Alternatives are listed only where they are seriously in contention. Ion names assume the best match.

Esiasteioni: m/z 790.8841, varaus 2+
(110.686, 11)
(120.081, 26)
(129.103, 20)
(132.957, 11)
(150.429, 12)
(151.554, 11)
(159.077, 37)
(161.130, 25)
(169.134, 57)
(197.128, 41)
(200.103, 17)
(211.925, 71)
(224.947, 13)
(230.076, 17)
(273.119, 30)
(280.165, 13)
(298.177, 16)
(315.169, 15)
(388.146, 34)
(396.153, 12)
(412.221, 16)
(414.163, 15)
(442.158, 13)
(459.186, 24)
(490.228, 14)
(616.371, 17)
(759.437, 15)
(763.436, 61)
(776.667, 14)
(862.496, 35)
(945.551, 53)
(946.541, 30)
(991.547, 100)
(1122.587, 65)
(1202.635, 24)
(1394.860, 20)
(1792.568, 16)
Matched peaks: no ion series assigned
ID: not identified

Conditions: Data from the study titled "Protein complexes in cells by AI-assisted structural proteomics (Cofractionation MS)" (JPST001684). Biological source: Bacillus subtilis subsp. subtilis str. 168. Sample details: strain: 168. Peptides were produced with trypsin as the protease. The measurements were made on Q Exactive.